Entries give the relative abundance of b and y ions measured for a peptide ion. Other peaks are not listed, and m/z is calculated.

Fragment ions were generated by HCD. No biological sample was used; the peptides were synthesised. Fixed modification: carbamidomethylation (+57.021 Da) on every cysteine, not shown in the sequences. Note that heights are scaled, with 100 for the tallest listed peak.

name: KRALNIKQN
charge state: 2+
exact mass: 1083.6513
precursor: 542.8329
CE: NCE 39
133.061: 76.87 (y(1)+),
261.119: 29.04 (y(2)+),
285.203: 8.43 (b(2)+),
348.729: 9.10 (b(6)++),
389.214: 12.67 (y(3)+),
412.777: 33.43 (b(7)++),
469.325: 12.28 (b(4)+),
476.806: 76.57 (b(8)++),
583.367: 65.36 (b(5)+),
696.452: 59.64 (b(6)+),
824.547: 100.00 (b(7)+)

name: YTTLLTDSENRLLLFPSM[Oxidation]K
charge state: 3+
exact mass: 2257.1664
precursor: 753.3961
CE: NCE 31
147.113: 4.76 (y(1)+),
265.118: 29.69 (b(2)+),
294.148: 8.07 (y(2)+),
366.166: 8.43 (b(3)+),
381.180: 5.72 (y(3)+),
478.233: 76.61 (y(4)+),
479.250: 11.11 (b(4)+),
592.334: 1.71 (b(5)+),
617.852: 6.23 (y(10)++),
625.301: 28.15 (y(5)+),
682.374: 3.05 (y(11)++),
725.890: 24.07 (y(12)++),
738.385: 13.39 (y(6)+),
783.403: 24.72 (y(13)++),
833.927: 88.87 (y(14)++),
851.470: 4.68 (y(7)+),
890.469: 100.00 (y(15)++),
890.978: 56.10 (b(15)++),
947.011: 31.86 (y(16)++),
997.535: 57.42 (y(17)++),
1048.059: 19.30 (y(18)++),
1234.698: 2.89 (y(10)+),
1363.740: 1.71 (y(11)+),
1666.847: 1.93 (y(14)+)

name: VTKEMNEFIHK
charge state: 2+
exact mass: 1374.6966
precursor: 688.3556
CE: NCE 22
201.123: 9.20 (b(2)+),
284.172: 31.76 (y(2)+),
458.261: 11.55 (b(4)+),
544.324: 7.53 (y(4)+),
588.298: 100.00 (y(9)++),
615.303: 31.76 (b(10)++),
638.821: 51.56 (y(10)++),
787.410: 10.17 (y(6)+),
918.450: 24.52 (y(7)+),
1047.493: 45.41 (y(8)+),
1092.539: 24.46 (b(9)+),
1175.588: 10.86 (y(9)+)

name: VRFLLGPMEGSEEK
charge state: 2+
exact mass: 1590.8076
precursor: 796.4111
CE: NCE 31
147.113: 70.65 (y(1)+),
256.177: 27.76 (b(2)+),
276.155: 84.96 (y(2)+),
392.247: 9.25 (b(7)++),
403.245: 11.40 (b(3)+),
405.198: 18.69 (y(3)+),
457.768: 2.48 (b(8)++),
492.230: 17.96 (y(4)+),
516.329: 33.03 (b(4)+),
522.289: 8.54 (b(9)++),
549.251: 82.81 (y(5)+),
550.800: 9.31 (b(10)++),
594.316: 7.95 (b(11)++),
629.413: 100.00 (b(5)+),
658.837: 5.94 (b(12)++),
678.294: 27.95 (y(6)+),
686.435: 59.08 (b(6)+),
723.358: 7.12 (b(13)++),
746.877: 11.88 (y(13)++),
809.335: 6.61 (y(7)+),
906.387: 30.35 (y(8)+),
914.528: 44.60 (b(8)+),
963.409: 74.66 (y(9)+),
1043.571: 78.81 (b(9)+),
1076.493: 27.15 (y(10)+),
1100.592: 29.20 (b(10)+),
1187.624: 32.13 (b(11)+),
1189.577: 10.30 (y(11)+),
1316.667: 94.24 (b(12)+),
1336.645: 22.19 (y(12)+),
1445.709: 51.32 (b(13)+)

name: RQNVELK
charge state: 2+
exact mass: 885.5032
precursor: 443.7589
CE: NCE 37
147.113: 47.63 (y(1)+),
260.197: 26.34 (y(2)+),
399.210: 24.49 (b(3)+),
498.278: 26.86 (b(4)+),
627.321: 100.00 (b(5)+),
740.405: 6.05 (b(6)+)

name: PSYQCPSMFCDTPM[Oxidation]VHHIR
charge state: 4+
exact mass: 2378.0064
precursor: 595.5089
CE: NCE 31
175.119: 56.98 (y(1)+),
185.092: 39.23 (b(2)+),
270.146: 7.43 (y(6)+++),
288.203: 12.59 (y(2)+),
348.155: 11.93 (b(3)+),
404.716: 9.28 (y(6)++),
425.262: 40.84 (y(3)+),
453.242: 74.41 (y(7)++),
476.214: 42.36 (b(4)+),
503.766: 40.72 (y(8)++),
561.280: 41.43 (y(9)++),
562.321: 43.77 (y(4)+),
636.245: 58.45 (b(5)+),
641.295: 100.00 (y(10)++),
661.389: 15.78 (y(5)+),
714.829: 90.04 (y(11)++),
780.349: 26.42 (y(12)++),
820.329: 30.15 (b(7)+),
905.477: 37.77 (y(7)+),
951.370: 25.98 (b(8)+),
1006.525: 11.78 (y(8)+)

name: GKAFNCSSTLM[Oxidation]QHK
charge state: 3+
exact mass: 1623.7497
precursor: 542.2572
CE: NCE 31
147.113: 25.27 (y(1)+),
186.124: 48.97 (b(2)+),
257.161: 10.21 (b(3)+),
259.640: 4.21 (b(5)++),
284.172: 11.38 (y(2)+),
336.679: 4.84 (y(5)++),
339.655: 6.78 (b(6)++),
387.202: 19.95 (y(6)++),
412.230: 10.81 (y(3)+),
430.718: 8.51 (y(7)++),
477.211: 4.46 (b(9)++),
533.753: 26.95 (b(10)++),
554.250: 11.47 (y(9)++),
559.266: 35.23 (y(4)+),
611.271: 30.37 (y(10)++),
672.350: 26.54 (y(5)+),
678.303: 9.61 (b(6)+),
684.805: 35.52 (y(11)++),
720.324: 100.00 (y(12)++),
739.829: 10.71 (b(13)++),
765.335: 10.22 (b(7)+),
773.397: 26.73 (y(6)+),
852.367: 7.24 (b(8)+),
860.429: 26.25 (y(7)+),
947.461: 12.49 (y(8)+),
953.415: 10.34 (b(9)+)

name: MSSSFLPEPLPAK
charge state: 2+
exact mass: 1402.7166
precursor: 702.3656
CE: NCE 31
147.113: 5.43 (y(1)+),
218.150: 2.70 (y(2)+),
219.080: 11.68 (b(2)+),
306.112: 3.72 (b(3)+),
315.203: 38.35 (y(3)+),
376.221: 3.89 (y(7)++),
393.144: 2.10 (b(4)+),
428.287: 1.78 (y(4)+),
432.763: 1.02 (y(8)++),
525.340: 38.77 (y(5)+),
540.212: 2.52 (b(5)+),
653.296: 2.92 (b(6)+),
654.382: 1.89 (y(6)+),
751.435: 100.00 (y(7)+),
864.519: 25.93 (y(8)+),
1011.587: 19.09 (y(9)+),
1098.619: 9.14 (y(10)+),
1185.651: 9.05 (y(11)+),
1272.683: 5.60 (y(12)+)

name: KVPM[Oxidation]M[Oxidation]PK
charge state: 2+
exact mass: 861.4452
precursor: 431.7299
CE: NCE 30
147.113: 1.75 (y(1)+),
228.171: 11.46 (b(2)+),
244.166: 3.20 (y(2)+),
318.148: 21.50 (y(5)++),
367.682: 0.51 (y(6)++),
391.201: 6.30 (y(3)+),
538.236: 1.43 (y(4)+),
619.294: 0.51 (b(5)+),
635.289: 100.00 (y(5)+),
734.358: 8.47 (y(6)+)

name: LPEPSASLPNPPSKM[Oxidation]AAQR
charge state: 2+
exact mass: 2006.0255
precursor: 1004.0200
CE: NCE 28
175.119: 4.67 (y(1)+),
211.144: 4.66 (b(2)+),
340.187: 4.43 (b(3)+),
437.239: 2.49 (b(4)+),
592.287: 2.95 (y(5)+),
595.309: 7.86 (b(6)+),
606.811: 8.91 (y(11)++),
663.353: 4.35 (y(12)++),
682.341: 9.56 (b(7)+),
795.425: 47.12 (b(8)+),
834.430: 100.00 (y(16)++),
898.952: 23.54 (y(17)++),
947.478: 28.25 (y(18)++),
1001.520: 39.65 (y(9)+),
1006.520: 32.32 (b(10)+),
1212.615: 84.86 (y(11)+),
1325.699: 9.52 (y(12)+),
1412.731: 4.10 (y(13)+)

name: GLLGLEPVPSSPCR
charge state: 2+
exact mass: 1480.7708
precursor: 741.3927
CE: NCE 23
171.113: 4.21 (b(2)+),
175.119: 7.51 (y(1)+),
284.197: 4.94 (b(3)+),
341.218: 11.29 (b(4)+),
432.202: 4.65 (y(3)+),
450.224: 7.73 (y(8)++),
454.302: 20.68 (b(5)+),
514.745: 5.12 (y(9)++),
583.345: 44.12 (b(6)+),
599.798: 6.16 (y(11)++),
606.266: 5.69 (y(5)+),
656.340: 10.28 (y(12)++),
703.319: 46.61 (y(6)+),
779.466: 20.86 (b(8)+),
899.440: 100.00 (y(8)+),
1028.483: 29.10 (y(9)+),
1050.583: 5.01 (b(11)+),
1198.589: 7.69 (y(11)+)

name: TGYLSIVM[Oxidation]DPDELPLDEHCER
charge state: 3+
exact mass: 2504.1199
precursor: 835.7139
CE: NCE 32
159.076: 4.68 (b(2)+),
175.119: 7.93 (y(1)+),
304.162: 3.70 (y(2)+),
322.140: 58.40 (b(3)+),
435.224: 7.18 (b(4)+),
464.192: 10.14 (y(3)+),
522.256: 7.62 (b(5)+),
528.232: 29.17 (y(8)++),
584.774: 4.63 (y(9)++),
601.251: 13.55 (y(4)+),
635.340: 2.51 (b(6)+),
649.296: 1.74 (y(10)++),
730.294: 17.19 (y(5)+),
734.408: 2.11 (b(7)+),
755.336: 24.82 (y(12)++),
812.849: 6.34 (y(13)++),
845.321: 14.75 (y(6)+),
886.367: 9.80 (y(14)++),
935.901: 7.31 (y(15)++),
958.405: 6.95 (y(7)+),
992.443: 2.70 (y(16)++),
996.471: 1.94 (b(9)+),
1035.959: 5.45 (y(17)++),
1055.458: 100.00 (y(8)+),
1168.542: 13.45 (y(9)+),
1297.584: 6.19 (y(10)+),
1412.611: 3.19 (y(11)+),
1509.664: 21.07 (y(12)+),
1624.691: 6.38 (y(13)+)

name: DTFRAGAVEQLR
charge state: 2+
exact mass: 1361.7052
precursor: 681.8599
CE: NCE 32
175.119: 32.45 (y(1)+),
416.262: 10.31 (y(3)+),
520.251: 10.15 (b(4)+),
573.823: 9.03 (y(10)++),
624.346: 100.00 (y(11)++),
719.347: 11.13 (b(7)+),
772.431: 19.06 (y(7)+),
818.416: 10.40 (b(8)+),
843.468: 32.98 (y(8)+),
947.458: 18.68 (b(9)+)